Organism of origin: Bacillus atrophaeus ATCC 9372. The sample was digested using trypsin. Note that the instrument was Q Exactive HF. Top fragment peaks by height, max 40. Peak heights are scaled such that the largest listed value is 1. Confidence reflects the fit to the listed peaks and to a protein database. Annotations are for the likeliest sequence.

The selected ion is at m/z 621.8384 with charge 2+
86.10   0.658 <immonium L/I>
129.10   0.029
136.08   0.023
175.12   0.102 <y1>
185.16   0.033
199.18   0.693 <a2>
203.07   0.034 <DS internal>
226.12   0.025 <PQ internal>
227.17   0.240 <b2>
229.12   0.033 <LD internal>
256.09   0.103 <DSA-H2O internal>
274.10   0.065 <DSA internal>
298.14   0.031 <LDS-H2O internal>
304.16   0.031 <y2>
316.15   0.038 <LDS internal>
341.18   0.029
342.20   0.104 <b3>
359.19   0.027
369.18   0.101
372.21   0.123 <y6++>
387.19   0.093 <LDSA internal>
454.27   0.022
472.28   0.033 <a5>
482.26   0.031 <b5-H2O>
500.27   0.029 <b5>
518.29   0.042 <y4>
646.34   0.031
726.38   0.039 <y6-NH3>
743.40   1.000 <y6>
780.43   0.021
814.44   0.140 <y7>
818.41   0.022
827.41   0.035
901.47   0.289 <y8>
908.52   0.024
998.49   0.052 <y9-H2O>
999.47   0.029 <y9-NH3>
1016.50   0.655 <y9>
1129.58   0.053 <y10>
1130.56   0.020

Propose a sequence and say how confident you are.
- LLDSAPQTIER - confident

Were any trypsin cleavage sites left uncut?
No missed sites.

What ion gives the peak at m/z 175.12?
Ion: y1. m/z: 175.12. Corresponds to the last residue (R), charge 1+.

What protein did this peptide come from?
YtfJ (BATR1942_12485, A0ABN3ZEK2), residues 115 to 125.